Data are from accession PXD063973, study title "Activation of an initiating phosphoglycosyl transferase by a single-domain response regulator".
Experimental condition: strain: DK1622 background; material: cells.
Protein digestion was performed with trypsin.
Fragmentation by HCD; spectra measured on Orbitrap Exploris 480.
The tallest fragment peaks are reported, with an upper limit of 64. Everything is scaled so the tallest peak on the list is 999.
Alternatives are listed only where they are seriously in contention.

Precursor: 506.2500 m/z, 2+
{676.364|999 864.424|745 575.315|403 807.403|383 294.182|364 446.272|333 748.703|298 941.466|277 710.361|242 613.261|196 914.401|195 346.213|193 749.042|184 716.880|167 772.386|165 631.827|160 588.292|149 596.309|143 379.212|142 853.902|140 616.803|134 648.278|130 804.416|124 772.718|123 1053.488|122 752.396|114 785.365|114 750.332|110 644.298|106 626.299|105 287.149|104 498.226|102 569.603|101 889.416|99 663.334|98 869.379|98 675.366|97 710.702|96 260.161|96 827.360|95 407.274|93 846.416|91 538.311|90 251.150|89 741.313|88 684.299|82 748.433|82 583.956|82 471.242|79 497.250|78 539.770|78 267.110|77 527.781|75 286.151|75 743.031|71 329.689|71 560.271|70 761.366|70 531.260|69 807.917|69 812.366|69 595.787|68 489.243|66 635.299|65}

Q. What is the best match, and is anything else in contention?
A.
1. FGMTESALR - 99%

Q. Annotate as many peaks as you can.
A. y6 676.364; y8 864.424; y5 575.315; y7 807.403; y4 446.272; y8-H2O 846.416; precursor-H2O 2+ 497.250